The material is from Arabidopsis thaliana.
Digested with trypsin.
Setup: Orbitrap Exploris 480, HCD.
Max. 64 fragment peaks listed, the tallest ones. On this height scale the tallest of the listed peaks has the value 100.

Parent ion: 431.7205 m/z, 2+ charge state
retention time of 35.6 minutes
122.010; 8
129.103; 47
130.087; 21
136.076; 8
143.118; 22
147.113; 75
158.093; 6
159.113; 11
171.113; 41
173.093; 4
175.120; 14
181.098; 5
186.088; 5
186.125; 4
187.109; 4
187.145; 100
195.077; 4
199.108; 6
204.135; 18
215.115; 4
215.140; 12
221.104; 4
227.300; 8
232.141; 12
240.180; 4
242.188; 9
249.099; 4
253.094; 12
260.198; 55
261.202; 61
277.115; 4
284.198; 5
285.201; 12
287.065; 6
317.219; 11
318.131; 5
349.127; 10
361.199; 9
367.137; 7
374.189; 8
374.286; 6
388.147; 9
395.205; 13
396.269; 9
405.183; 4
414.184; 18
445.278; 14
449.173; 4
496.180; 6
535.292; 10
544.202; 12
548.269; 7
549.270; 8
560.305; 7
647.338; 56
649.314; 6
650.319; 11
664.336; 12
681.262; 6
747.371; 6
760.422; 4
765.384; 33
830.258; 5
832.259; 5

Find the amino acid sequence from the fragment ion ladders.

The precursor sits at m/z 431.7205 with charge 2+, so the neutral mass is 861.426 Da.

Take water plus a proton (19.018) as the start and read the y series from the C-terminus:
y1 147.113: +128.095 = K
y2 204.135: +57.022 = G
y3 317.219: +113.084 = L/I
y5 535.292: +218.073 = a gap that fits A + M(+15.99), or M + S (order open)
y6 664.336: +129.044 = E
y7 765.384: +101.048 = T
From the final y ion to the whole peptide (MH+): 97.05 = P

What the steps support is PTE<218.073>LGK; they leave the rest open. L is written for L/I.

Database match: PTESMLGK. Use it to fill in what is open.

The gap of 218.073 is SM, calculated 218.073.
Calculated mass 861.427 Da; observed 861.426 Da.

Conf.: very strong, 99%
Identified fragments: 129.103 [y1-H2O], 130.087 [y1-NH3], 147.113 [y1], 171.113 [a2], 181.098 [b2-H2O], 186.125 [y2-H2O], 187.109 [y2-NH3], 199.108 [b2], 204.135 [y2], 317.219 [y3], 318.131 [internal TES], 374.189 [y7-H2O 2+], 449.173 [internal TESM], 535.292 [y5], 664.336 [y6], 747.371 [y7-H2O], 765.384 [y7]